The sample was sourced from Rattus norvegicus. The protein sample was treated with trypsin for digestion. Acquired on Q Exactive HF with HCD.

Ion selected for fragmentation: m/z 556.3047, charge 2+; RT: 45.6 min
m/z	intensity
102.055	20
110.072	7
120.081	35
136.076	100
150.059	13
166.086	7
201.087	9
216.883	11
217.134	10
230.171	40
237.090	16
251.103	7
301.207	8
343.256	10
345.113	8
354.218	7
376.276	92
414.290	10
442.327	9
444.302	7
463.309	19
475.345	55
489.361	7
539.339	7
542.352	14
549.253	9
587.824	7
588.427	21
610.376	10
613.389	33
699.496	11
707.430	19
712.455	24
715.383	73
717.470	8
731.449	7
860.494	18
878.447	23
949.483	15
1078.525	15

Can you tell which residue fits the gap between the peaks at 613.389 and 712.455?
Between the peaks lies a gap of 99.066, matching valine (V), for which the residue mass is 99.068.

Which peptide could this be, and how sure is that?
(tmt)-ALQAVYSM
Confidence: 99%

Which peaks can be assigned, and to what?
136.08: immonium Y | 150.06: y1 | 230.17: cleaved tag | 237.09: y2 | 301.21: b1 | 414.29: b2 | 542.35: b3 | 613.39: b4 | 712.46: b5

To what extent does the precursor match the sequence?
Theory gives m/z 556.3046; the error is then +0.2 ppm.

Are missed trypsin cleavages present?
No, none.

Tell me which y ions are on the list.
y1 and y2.

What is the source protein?
Complement C2 (Q7TP05), residues 710 to 717 (other genes whose proteins hold it: 1).